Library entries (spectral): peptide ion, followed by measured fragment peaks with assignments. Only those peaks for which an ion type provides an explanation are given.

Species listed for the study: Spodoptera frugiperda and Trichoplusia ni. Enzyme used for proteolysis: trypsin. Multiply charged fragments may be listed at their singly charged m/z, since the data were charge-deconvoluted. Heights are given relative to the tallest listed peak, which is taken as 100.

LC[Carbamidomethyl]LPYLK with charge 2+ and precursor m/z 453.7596
add_peak(129.102, 7) [y_1-H2O] add_peak(130.086, 5) [y_1-NH3] add_peak(133.043, 3) [imm C(cam)] add_peak(136.076, 4) [imm Y] add_peak(147.113, 12) [y_1] add_peak(183.150, 4) [int(LP-CO)]
add_peak(211.145, 6) [int(LP)] add_peak(233.129, 10) [int(PY-CO)] add_peak(242.186, 3) [y_2-H2O] add_peak(246.127, 27) [a_2] add_peak(260.197, 22) [y_2] add_peak(261.124, 30) [int(PY)]
add_peak(274.122, 44) [b_2] add_peak(371.174, 4) [int(C[Carbamidomethyl]LP)] add_peak(374.208, 37) [int(LPY)] add_peak(387.206, 4) [b_3] add_peak(423.260, 13) [y_3] add_peak(487.292, 10) [int(LPYL)]
add_peak(502.302, 3) [y_4-H2O] add_peak(520.314, 100) [y_4] add_peak(534.240, 9) [int(C[Carbamidomethyl]LPY)] add_peak(619.328, 4) [a_5] add_peak(633.398, 55) [y_5] add_peak(647.324, 5) [b_5]
add_peak(793.429, 61) [y_6]
Posterior probability: 99%

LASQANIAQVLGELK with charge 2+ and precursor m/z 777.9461
add_peak(147.113, 7) [y_1] add_peak(157.134, 9) [a_2] add_peak(185.129, 20) [b_2] add_peak(216.099, 12) [int(SQ)] add_peak(244.163, 8) [a_3] add_peak(358.173, 12) [int(ASQA)]
add_peak(446.262, 17) [y_4] add_peak(559.353, 15) [y_5] add_peak(658.412, 26) [y_6] add_peak(786.482, 11) [y_7] add_peak(857.509, 100) [y_8] add_peak(970.590, 19) [y_9]
add_peak(1084.644, 80) [y_10] add_peak(1155.664, 33) [y_11]
Posterior probability: 99%

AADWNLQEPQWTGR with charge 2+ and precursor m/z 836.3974
add_peak(143.081, 4) [b_2] add_peak(159.092, 22) [imm W] add_peak(175.119, 3) [y_1] add_peak(226.119, 3) [int(PQ)] add_peak(228.134, 2) [int(NL)] add_peak(232.141, 7) [y_2]
add_peak(258.108, 12) [b_3] add_peak(274.118, 6) [int(DW-CO)] add_peak(301.131, 6) [int(WN)] add_peak(302.113, 7) [int(DW)] add_peak(333.188, 11) [y_3] add_peak(414.215, 3) [int(WNL)]
add_peak(416.196, 4) [a_4] add_peak(444.188, 3) [b_4] add_peak(519.269, 9) [y_4] add_peak(529.243, 3) [int(DWNL)] add_peak(541.204, 9) [b_5-NH3] add_peak(558.230, 5) [b_5]
add_peak(643.325, 3) [a_6] add_peak(654.291, 6) [b_6-NH3] add_peak(671.316, 11) [b_6] add_peak(727.357, 7) [y_6-NH3] add_peak(744.380, 100) [y_6] add_peak(782.352, 3) [b_7-NH3]
add_peak(855.412, 5) [y_7-H2O] add_peak(873.422, 44) [y_7] add_peak(983.470, 5) [y_8-H2O] add_peak(984.459, 17) [y_8-NH3] add_peak(1001.481, 73) [y_8] add_peak(1114.566, 45) [y_9]
add_peak(1211.579, 9) [y_10-NH3] add_peak(1228.606, 47) [y_10] add_peak(1414.684, 5) [y_11]
Posterior probability: 99%

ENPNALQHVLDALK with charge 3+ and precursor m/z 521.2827
add_peak(129.102, 5) [y_1-H2O] add_peak(130.087, 4) [y_1-NH3] add_peak(147.113, 11) [y_1] add_peak(212.103, 11) [int(NP)] add_peak(216.098, 4) [a_2] add_peak(226.082, 18) [b_2-H2O]
add_peak(227.066, 3) [b_2-NH3] add_peak(244.093, 7) [b_2] add_peak(260.197, 3) [y_2] add_peak(283.140, 12) [int(PNA)] add_peak(331.234, 10) [y_3] add_peak(396.223, 3) [int(PNAL)]
add_peak(446.261, 5) [y_4] add_peak(559.346, 15) [y_5] add_peak(658.412, 10) [y_6] add_peak(661.343, 9) [int(PNALQH)] add_peak(795.472, 26) [y_7] add_peak(905.512, 8) [y_8-H2O]
add_peak(923.530, 11) [y_8] add_peak(1036.613, 15) [y_9] add_peak(1107.652, 23) [y_10] add_peak(1204.669, 7) [y_11-NH3] add_peak(1221.697, 21) [y_11] add_peak(1301.722, 15) [y_12-NH3]
add_peak(1318.748, 100) [y_12]
Posterior probability: 99%

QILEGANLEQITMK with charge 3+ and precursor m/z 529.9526
add_peak(129.102, 36) [y_1-H2O] add_peak(130.086, 27) [y_1-NH3] add_peak(147.113, 68) [y_1] add_peak(214.155, 17) [a_2] add_peak(278.154, 25) [y_2] add_peak(379.200, 60) [y_3]
add_peak(492.288, 28) [y_4] add_peak(541.301, 20) [b_5] add_peak(594.317, 28) [b_6-H2O] add_peak(603.322, 34) [y_5-NH3] add_peak(612.336, 18) [b_6] add_peak(620.344, 60) [y_5]
add_peak(708.370, 17) [b_7-H2O] add_peak(726.382, 40) [b_7] add_peak(731.372, 25) [y_6-H2O] add_peak(749.390, 100) [y_6] add_peak(862.465, 26) [y_7]
Posterior probability: 99%